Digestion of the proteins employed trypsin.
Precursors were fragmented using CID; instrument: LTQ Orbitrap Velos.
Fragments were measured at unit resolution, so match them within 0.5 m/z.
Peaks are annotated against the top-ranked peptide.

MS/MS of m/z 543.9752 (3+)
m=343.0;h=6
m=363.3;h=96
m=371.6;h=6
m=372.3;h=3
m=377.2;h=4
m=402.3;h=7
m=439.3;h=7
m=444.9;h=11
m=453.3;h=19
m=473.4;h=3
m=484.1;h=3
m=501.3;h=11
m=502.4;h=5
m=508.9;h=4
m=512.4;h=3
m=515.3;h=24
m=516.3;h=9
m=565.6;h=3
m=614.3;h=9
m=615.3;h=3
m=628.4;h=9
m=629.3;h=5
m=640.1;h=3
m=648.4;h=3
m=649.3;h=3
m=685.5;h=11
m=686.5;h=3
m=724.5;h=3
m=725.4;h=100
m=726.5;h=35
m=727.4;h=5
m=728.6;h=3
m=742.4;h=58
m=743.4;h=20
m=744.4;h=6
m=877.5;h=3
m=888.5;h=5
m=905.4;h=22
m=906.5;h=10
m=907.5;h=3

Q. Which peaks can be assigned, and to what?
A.
402.3  y3 +NLR
515.3  y4 +I
628.4  y5 +L
725.4  y6 +P
444.9  y7²⁺ +Y
508.9  y9²⁺ +AG
501.3  b5
614.3  b6 +L
685.5  b7 +A
742.4  b8 +G
905.4  b9 +Y
453.3  b9²⁺
516.3  y4 M+1
615.3  b6 M+1
629.3  y5 M+1
686.5  b7 M+1
726.5  y6 M+1
743.4  b8 M+1
906.5  b9 M+1

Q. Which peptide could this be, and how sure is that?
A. MQAGILAGYPLINLR, probability 0.99

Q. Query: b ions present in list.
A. b5, b6, b7, b8 and b9.

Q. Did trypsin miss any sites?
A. Zero missed sites.

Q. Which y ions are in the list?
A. y3, y4, y5, y6, y7 and y9.